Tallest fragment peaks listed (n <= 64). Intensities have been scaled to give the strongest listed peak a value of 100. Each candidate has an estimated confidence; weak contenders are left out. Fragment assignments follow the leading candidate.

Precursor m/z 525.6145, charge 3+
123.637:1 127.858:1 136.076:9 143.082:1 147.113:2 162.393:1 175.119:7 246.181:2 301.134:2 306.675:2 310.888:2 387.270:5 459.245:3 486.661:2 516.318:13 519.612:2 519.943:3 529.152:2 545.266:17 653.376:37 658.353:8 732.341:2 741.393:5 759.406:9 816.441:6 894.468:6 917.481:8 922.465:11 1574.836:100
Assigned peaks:
m/z 136.076: Imm-Y
m/z 175.119: y1
m/z 387.270: y3
m/z 459.245: y7++
m/z 516.318: y4
m/z 519.612: parent-H2O+++
m/z 519.943: parent-NH3+++
m/z 545.266: b5
m/z 653.376: y5
m/z 658.353: b6
m/z 741.393: b7-H2O
m/z 759.406: b7
m/z 816.441: y6
m/z 894.468: a8
m/z 917.481: y7
m/z 922.465: b8
m/z 1574.836: parent
Best match: RASTEITYHEIVR (secure, 99%)
Mods: none
Chemical formula: C68H111N21O22
Calculated monoisotopic mass: 1573.8213 Da
Error: +0.3 ppm
Matched intensity: 93%
Backbone bonds with an ion: 7 of 12
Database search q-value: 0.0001
Neutral mass: 1573.822 Da

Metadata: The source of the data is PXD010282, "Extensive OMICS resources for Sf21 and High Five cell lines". Organisms in this study: Spodoptera frugiperda and Trichoplusia ni. Experimental condition: strain: High Five; material: cells; extract: tryptic peptides, high pH reversed-phase prefractionated; method: MaxQuant Andromeda peak list, HCD FTMS. The sample was digested using trypsin. Note that fragments of known charge are reported as if singly charged.